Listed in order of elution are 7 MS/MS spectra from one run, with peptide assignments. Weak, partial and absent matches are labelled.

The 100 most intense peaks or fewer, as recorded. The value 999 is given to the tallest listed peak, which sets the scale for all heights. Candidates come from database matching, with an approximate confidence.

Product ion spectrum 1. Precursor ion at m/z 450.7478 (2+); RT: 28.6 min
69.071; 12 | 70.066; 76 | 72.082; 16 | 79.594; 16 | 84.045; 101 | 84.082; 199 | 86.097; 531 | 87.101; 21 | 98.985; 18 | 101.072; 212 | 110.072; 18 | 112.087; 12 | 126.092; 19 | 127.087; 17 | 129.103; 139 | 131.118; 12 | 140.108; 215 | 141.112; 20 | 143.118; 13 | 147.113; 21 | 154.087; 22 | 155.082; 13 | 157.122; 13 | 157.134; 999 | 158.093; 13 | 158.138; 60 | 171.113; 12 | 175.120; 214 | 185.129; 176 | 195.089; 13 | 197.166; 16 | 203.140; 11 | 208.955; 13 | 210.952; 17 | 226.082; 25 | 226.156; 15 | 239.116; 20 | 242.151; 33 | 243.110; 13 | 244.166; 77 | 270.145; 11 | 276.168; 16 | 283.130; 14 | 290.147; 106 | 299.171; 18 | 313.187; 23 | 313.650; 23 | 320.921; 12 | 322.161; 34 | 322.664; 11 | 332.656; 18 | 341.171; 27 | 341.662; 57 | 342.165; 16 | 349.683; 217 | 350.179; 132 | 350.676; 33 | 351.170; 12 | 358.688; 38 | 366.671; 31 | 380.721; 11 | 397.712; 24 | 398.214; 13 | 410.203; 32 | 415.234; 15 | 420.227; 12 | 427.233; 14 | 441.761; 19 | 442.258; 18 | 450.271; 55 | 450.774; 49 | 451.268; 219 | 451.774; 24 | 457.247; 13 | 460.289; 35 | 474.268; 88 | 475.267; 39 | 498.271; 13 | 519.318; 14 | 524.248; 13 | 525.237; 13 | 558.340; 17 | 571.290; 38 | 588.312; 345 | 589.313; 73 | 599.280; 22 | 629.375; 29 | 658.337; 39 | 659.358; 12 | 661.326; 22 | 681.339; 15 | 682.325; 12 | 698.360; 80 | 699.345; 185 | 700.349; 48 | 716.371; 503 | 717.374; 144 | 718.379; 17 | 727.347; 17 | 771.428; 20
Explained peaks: y1 (175.120) | y2 (290.147) | y3 (474.268) | y4 (588.312) | y5 (716.371) | y5²⁺ (358.688) | y6²⁺ (415.234) | b2 (185.129) | b3 (313.187) | b4 (427.233) | y1-NH3 (158.093) | y4-NH3 (571.290) | y5-H2O (698.360) | y5-NH3 (699.345) | y5-H2O²⁺ (349.683) | y5-NH3²⁺ (350.179) | b4-NH3 (410.203) | a2 (157.134) | internal-IQ (242.151) | internal-QN (243.110) | internal-NK(prop) (299.171) | Imm-Q-NH3 (84.045) | Imm-L/I (86.097) | Imm-Q (101.072) | Imm-R-NH3 (112.087) | Imm-L/I isotope (87.101) | a2 isotope (158.138) | y3 isotope (475.267) | y4 isotope (589.313) | y5-NH3 isotope (700.349) | y5 isotope (717.374) | y5 2nd isotope (718.379)
Shortlist:
- AIQNK(prop)DR [90%]
Error: -1.6 ppm | From protein: SERPINE1 mRNA-binding protein 1 (SERBP1, Q8NC51) | Location: 295-301 | Observed mass: 899.481 Da | Order taken from the database: none

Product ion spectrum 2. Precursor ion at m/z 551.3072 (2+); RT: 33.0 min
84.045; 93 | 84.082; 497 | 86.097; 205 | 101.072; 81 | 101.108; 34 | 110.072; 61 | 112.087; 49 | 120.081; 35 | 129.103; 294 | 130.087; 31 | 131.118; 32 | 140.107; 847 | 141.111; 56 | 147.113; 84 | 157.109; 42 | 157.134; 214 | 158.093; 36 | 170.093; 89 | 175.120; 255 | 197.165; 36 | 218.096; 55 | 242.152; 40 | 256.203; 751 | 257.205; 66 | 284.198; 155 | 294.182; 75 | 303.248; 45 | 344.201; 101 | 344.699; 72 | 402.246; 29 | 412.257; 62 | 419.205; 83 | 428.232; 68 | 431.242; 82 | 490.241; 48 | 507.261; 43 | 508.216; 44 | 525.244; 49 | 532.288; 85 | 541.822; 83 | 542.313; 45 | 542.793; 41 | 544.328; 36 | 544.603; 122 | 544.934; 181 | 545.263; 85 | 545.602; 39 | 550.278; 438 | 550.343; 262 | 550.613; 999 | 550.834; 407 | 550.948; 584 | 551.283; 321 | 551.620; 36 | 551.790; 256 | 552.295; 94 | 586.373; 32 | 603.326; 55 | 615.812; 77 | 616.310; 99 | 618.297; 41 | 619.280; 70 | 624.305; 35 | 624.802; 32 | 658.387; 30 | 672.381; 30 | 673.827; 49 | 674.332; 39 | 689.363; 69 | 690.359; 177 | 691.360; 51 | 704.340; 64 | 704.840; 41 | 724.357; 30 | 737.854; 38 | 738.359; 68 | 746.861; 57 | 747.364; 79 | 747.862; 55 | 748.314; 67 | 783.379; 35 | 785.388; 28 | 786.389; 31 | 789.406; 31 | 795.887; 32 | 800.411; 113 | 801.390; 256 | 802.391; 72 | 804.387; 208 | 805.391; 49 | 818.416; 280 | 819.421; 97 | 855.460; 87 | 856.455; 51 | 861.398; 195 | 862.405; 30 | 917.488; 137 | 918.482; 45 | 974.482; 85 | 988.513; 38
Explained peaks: y1 (147.113) | y2 (294.182) | y3 (431.242) | y4 (532.288) | y5 (603.326) | y6 (690.359) | y7 (818.416) | y8 (917.488) | b2 (284.198) | b3 (412.257) | y1-H2O (129.103) | y1-NH3 (130.087) | y7-H2O (800.411) | y7-NH3 (801.390) | a1 (157.134) | a2 (256.203) | p-NH3²⁺ (542.793) | Imm-Q-NH3 (84.045) | Imm-K-NH3 (84.082) | Imm-Q (101.072) | Imm-K (101.108) | Imm-H (110.072) | Imm-F (120.081) | a2 isotope (257.205) | y6 isotope (691.360) | y7-NH3 isotope (802.391) | y7 isotope (819.421)
Shortlist:
- K(prop)VQSATHFK [90%]
Error: +1.8 ppm | Observed mass: 1100.600 Da | Order taken from the database: none

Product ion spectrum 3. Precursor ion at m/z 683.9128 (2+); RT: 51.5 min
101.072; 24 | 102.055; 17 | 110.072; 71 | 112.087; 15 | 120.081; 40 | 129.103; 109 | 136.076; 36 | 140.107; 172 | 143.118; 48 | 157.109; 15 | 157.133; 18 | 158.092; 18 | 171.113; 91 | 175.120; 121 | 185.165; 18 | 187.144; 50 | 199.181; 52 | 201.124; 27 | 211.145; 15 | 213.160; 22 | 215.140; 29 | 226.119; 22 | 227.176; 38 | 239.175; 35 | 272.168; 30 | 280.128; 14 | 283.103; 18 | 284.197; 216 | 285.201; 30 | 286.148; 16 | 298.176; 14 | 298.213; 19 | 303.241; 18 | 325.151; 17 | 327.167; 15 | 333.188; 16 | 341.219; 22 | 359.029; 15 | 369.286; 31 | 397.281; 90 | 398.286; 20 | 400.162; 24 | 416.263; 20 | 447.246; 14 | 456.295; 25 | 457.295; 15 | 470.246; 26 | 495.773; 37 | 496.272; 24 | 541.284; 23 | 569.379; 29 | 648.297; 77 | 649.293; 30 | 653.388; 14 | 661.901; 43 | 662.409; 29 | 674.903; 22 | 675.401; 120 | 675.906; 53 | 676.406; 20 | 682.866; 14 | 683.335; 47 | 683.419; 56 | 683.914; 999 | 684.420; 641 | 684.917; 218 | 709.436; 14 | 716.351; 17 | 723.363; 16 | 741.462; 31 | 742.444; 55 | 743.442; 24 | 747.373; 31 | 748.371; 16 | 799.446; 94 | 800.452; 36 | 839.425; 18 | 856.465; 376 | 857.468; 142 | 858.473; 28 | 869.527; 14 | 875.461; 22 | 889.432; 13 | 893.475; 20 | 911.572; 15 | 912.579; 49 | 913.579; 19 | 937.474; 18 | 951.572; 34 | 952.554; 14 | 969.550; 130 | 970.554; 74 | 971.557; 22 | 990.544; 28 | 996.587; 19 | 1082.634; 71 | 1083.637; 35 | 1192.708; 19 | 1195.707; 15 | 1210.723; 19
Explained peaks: y1 (175.120) | y3 (333.188) | y7 (799.446) | y8 (856.465) | y9 (969.550) | y10 (1082.634) | y11 (1195.707) | b2 (171.113) | b3 (284.197) | b4 (397.281) | y1-H2O (157.109) | y1-NH3 (158.092) | a2 (143.118) | a4 (369.286) | p-NH3²⁺ (674.903) | p²⁺ (683.419) | internal-LIGG (341.219) | Imm-Q (101.072) | Imm-R-NH3 (112.087) | b3 isotope (285.201) | b4 isotope (398.286) | p-NH3²⁺ isotope (675.401) | p-NH3²⁺ 2nd isotope (675.906) | p-NH3²⁺ 3rd isotope (676.406) | p²⁺ isotope (683.914) | p²⁺ 2nd isotope (684.420) | p²⁺ 3rd isotope (684.917) | y7 isotope (800.452) | y8 isotope (857.468) | y8 2nd isotope (858.473) | y9 isotope (970.554) | y9 2nd isotope (971.557) | y10 isotope (1083.637)
Shortlist:
- AVILIGGPQK(prop)GTR selected as M+1 [90%]
From protein: Mannose-1-phosphate guanylyltransferase regulatory subunit alpha (GMPPA, Q96IJ6) | Location: 4-16 | Observed mass: 1365.811 Da (M+1 peak) | Order taken from the database: A1-V2, G7-K10, G11-T12

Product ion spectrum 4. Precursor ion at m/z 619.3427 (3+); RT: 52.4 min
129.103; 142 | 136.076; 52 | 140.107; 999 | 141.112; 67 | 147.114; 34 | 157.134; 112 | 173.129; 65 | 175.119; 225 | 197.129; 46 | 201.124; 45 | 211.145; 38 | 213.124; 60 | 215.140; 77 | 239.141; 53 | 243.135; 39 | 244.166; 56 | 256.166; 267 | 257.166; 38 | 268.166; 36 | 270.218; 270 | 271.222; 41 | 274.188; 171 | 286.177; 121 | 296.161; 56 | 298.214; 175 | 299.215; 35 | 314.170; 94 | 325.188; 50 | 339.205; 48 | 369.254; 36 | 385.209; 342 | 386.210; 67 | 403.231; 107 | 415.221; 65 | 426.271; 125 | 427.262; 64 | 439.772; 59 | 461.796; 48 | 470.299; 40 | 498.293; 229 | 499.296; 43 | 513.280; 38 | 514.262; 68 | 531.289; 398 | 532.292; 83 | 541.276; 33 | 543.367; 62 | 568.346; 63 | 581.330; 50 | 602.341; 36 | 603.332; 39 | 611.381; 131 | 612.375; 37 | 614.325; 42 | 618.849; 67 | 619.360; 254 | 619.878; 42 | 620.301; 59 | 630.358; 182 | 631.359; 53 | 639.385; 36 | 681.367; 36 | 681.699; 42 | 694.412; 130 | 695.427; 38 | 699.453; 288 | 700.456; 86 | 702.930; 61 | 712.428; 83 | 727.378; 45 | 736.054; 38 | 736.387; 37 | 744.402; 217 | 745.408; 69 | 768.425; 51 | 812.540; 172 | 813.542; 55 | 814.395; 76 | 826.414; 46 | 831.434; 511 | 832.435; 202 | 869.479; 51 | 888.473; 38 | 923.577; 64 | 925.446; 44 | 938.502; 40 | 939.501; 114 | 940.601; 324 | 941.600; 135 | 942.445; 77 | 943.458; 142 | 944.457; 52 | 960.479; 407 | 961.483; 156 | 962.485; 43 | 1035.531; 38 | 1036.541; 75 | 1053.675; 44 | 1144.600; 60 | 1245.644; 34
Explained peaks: y1 (175.119) | y2 (274.188) | y3 (403.231) | y4 (531.289) | y5 (630.358) | y6 (744.402) | y7 (831.434) | y8 (960.479) | y9 (1144.600) | y10 (1245.644) | b2 (256.166) | b3 (385.209) | b4 (498.293) | b5 (611.381) | b6 (712.428) | y4-H2O (513.280) | y4-NH3 (514.262) | y6-NH3 (727.378) | y8-NH3 (943.458) | y10-H2O²⁺ (614.325) | b2-NH3 (239.141) | b6-H2O (694.412) | b7-H2O²⁺ (439.772) | a4 (470.299) | internal-LT-H2O (197.129) | internal-LT (215.140) | internal-EI (243.135) | internal-TK(prop)-H2O (268.166) | internal-TK(prop) (286.177) | internal-K(prop)E-H2O (296.161) | internal-K(prop)E (314.170) | internal-TK(prop)E (415.221) | b3 isotope (386.210) | b4 isotope (499.296) | y4 isotope (532.292) | y5 isotope (631.359) | y6 isotope (745.408) | y7 isotope (832.435) | y8-NH3 isotope (944.457) | y8 isotope (961.483) | y8 2nd isotope (962.485)
Shortlist:
- AK(prop)EILTK(prop)ESNVQEVR [90%]
Error: +0.6 ppm | Observed mass: 1855.006 Da | Order taken from the database: A1-K2

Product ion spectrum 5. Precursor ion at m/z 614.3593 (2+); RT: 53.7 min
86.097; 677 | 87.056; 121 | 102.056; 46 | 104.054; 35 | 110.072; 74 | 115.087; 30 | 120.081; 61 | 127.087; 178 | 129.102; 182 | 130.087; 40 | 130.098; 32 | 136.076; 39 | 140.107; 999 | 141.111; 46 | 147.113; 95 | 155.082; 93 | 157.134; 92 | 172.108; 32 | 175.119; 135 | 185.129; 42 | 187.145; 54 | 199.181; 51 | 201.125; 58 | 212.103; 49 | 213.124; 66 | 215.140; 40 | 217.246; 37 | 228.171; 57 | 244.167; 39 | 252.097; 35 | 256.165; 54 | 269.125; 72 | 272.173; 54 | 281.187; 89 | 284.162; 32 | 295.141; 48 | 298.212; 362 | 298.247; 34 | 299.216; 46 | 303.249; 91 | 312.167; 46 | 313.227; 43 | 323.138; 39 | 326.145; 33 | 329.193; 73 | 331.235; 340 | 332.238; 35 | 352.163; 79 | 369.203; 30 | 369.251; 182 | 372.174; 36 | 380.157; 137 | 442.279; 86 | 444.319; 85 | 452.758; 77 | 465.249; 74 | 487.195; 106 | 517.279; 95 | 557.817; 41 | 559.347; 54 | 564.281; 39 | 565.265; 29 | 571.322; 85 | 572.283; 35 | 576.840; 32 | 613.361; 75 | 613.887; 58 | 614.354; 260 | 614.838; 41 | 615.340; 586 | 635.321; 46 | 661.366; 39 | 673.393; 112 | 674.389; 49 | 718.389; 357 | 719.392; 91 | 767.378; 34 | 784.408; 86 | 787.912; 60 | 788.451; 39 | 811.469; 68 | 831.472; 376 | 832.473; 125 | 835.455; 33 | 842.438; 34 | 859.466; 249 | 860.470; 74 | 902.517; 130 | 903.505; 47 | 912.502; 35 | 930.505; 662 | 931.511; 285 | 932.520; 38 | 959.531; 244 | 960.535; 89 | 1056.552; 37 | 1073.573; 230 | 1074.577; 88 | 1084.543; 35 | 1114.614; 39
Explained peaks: y1 (147.113) | y2 (331.235) | y3 (444.319) | y4 (559.347) | y5 (673.393) | y6 (859.466) | y7 (930.505) | y8²⁺ (557.817) | b2 (298.212) | b3 (369.251) | y1-H2O (129.102) | y1-NH3 (130.087) | y6-NH3 (842.438) | y7-H2O (912.502) | b2-NH3 (281.187) | b6-NH3 (767.378) | internal-AWND (487.195) | Imm-L/I (86.097) | Imm-N (87.056) | b2 isotope (299.216) | y2 isotope (332.238) | y6 isotope (860.470) | y7 isotope (931.511) | y7 2nd isotope (932.520)
Shortlist:
- LK(prop)AWNDIK(prop)K [90%]
Error: +1.4 ppm | From protein: Large ribosomal subunit protein uL4 (RPL4, P36578) | Location: 174-182 | Observed mass: 1226.704 Da | Order taken from the database: none

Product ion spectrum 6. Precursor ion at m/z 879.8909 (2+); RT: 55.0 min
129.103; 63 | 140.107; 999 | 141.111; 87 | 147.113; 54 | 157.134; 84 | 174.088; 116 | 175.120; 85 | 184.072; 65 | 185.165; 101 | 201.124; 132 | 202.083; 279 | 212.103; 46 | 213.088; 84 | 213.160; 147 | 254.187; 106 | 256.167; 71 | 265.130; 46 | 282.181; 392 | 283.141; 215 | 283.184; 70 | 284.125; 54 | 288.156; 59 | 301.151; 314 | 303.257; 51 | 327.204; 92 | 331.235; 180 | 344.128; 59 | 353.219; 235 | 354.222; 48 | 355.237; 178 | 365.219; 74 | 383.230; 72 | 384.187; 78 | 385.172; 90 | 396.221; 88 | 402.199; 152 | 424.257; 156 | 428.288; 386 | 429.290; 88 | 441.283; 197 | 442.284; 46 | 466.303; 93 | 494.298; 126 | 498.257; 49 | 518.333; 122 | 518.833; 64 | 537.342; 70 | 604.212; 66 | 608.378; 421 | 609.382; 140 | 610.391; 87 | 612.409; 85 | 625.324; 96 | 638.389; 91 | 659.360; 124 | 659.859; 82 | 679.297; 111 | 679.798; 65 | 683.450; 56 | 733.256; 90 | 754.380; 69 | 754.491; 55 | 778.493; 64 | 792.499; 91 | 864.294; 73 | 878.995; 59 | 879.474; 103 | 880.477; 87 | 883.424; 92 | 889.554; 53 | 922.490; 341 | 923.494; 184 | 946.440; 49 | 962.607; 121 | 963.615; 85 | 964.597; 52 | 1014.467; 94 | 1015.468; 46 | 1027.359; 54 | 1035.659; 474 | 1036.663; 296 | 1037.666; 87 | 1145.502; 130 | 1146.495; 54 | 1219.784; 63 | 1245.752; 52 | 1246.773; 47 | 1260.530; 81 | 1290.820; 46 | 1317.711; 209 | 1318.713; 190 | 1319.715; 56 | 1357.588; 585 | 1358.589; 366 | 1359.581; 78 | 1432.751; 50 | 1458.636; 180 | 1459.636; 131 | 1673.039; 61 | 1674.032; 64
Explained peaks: y1 (147.113) | y2 (331.235) | y3 (494.298) | y5 (754.380) | y6 (883.424) | y7 (1014.467) | y8 (1145.502) | y9 (1260.530) | y10 (1357.588) | y10²⁺ (679.297) | y11 (1458.636) | b2 (202.083) | b3 (301.151) | b4 (402.199) | y1-H2O (129.103) | b2-H2O (184.072) | b3-H2O (283.141) | b3-NH3 (284.125) | b4-H2O (384.187) | b4-NH3 (385.172) | a2 (174.088) | internal-SVT (288.156) | internal-PDM (344.128) | internal-PDMME (604.212) | internal-PDMMEE (733.256) | y10²⁺ isotope (679.798) | y7 isotope (1015.468) | y8 isotope (1146.495) | y10 isotope (1358.589) | y10 2nd isotope (1359.581) | y11 isotope (1459.636)
Shortlist:
- NSVTPDMMEEMYK(prop)K [90%]
Error: -0.1 ppm | From protein: Large ribosomal subunit protein uL18 (RPL5, P46777) | Location: 229-242 | Observed mass: 1757.767 Da | Order taken from the database: N1-S2, E10-M11

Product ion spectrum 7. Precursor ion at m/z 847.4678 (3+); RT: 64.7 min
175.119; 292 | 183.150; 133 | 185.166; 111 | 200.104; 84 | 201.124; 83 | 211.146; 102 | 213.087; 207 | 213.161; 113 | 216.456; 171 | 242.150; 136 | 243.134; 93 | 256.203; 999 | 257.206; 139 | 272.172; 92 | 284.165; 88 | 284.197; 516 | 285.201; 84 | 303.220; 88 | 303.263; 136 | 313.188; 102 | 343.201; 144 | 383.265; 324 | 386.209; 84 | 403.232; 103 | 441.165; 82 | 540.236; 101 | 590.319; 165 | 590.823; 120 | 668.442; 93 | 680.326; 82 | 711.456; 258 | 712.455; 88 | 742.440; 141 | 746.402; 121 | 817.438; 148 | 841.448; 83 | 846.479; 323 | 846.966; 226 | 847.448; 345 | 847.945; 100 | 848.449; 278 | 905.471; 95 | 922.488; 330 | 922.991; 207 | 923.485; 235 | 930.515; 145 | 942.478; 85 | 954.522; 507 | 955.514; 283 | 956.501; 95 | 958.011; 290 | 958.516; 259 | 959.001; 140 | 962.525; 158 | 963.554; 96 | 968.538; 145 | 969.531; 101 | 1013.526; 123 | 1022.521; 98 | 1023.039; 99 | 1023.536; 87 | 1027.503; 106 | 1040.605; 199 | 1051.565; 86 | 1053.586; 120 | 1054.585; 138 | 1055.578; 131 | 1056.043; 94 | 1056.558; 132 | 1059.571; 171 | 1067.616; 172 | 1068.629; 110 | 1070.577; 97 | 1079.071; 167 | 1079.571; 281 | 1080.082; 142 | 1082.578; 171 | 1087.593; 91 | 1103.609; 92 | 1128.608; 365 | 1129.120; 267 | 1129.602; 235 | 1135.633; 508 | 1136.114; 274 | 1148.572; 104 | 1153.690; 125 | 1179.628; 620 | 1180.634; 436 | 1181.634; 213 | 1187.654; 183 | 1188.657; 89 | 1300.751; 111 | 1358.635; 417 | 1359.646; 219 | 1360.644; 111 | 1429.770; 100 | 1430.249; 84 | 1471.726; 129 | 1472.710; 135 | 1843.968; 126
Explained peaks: y3 (403.232) | y6 (746.402) | y7 (817.438) | y8 (930.515) | y9 (1059.571) | y10 (1187.654) | y11 (1300.751) | y16 (1843.968) | y16²⁺ (922.488) | y17²⁺ (958.011) | y18²⁺ (1022.521) | y19²⁺ (1079.071) | y20²⁺ (1128.608) | b2 (284.197) | b3 (383.265) | y3-NH3 (386.209) | y18-H2O²⁺ (1013.526) | a2 (256.203) | p-NH3³⁺ (841.448) | internal-TLQ (343.201) | a2 isotope (257.206) | b2 isotope (285.201) | y16²⁺ isotope (922.991) | y16²⁺ 2nd isotope (923.485) | y17²⁺ isotope (958.516) | y19²⁺ isotope (1079.571) | y19²⁺ 2nd isotope (1080.082) | y20²⁺ isotope (1129.120) | y10 isotope (1188.657)
Shortlist:
- K(prop)VVLEAPDETTLKELAETLQQK selected as M+1 [75%]
Observed mass: 2539.382 Da (M+1 peak)

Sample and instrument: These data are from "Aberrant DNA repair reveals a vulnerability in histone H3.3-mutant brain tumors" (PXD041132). Taxonomy: Homo sapiens. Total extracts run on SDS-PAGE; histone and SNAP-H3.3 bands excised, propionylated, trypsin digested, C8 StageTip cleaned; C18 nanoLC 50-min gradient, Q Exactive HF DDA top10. Conditions of this sample: strain: U2OS; material: cells (histone gel bands from total extract). For digestion, trypsin was used. For these measurements the instrument was Q Exactive HF and fragmentation was done by HCD.